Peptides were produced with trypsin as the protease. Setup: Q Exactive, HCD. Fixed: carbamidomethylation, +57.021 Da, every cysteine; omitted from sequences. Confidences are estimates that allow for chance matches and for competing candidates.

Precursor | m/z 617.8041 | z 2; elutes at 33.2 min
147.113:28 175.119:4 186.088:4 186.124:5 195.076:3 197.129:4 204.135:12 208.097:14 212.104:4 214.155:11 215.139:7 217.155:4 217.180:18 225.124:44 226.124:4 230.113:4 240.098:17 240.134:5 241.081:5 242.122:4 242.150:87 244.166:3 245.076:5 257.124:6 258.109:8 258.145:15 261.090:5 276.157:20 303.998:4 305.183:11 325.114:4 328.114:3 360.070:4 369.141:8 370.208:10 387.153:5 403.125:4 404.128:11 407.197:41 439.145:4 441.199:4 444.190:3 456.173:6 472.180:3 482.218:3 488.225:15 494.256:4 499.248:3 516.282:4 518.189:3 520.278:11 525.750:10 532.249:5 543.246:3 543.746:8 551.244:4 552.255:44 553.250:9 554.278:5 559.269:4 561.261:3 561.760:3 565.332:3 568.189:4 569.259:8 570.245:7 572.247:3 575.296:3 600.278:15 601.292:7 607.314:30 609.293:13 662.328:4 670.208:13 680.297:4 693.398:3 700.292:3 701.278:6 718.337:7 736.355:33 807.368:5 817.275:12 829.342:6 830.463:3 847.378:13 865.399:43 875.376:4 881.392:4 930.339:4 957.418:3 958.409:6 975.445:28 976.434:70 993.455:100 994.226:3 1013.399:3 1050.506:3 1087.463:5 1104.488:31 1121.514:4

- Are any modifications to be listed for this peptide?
  None to report.

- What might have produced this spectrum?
  #1 LQQEESIMEK (confidence 0.99)

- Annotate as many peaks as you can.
  147.113: y1, 214.155: a2, 225.124: b2-NH3, 226.124: b2-NH3 iso1, 230.113: internal QE-CO, 240.098: internal QE-H2O, 242.150: b2, 257.124: internal QQ, 258.109: internal QE, 258.145: y2-H2O, 261.090: internal ME, 276.157: y2, 369.141: internal QEE-H2O, 370.208: b3, 387.153: internal QEE, 407.197: y3, 488.225: y8-H2O²⁺, 499.248: b4, 520.278: y4, 552.255: y9-H2O²⁺, 561.261: y9²⁺, 561.760: y9²⁺ iso1, 607.314: y5, 609.293: prec-NH3²⁺, 718.337: y6-H2O, 736.355: y6, 865.399: y7, 975.445: y8-H2O, 976.434: y8-NH3, 993.455: y8, 1104.488: y9-NH3, 1121.514: y9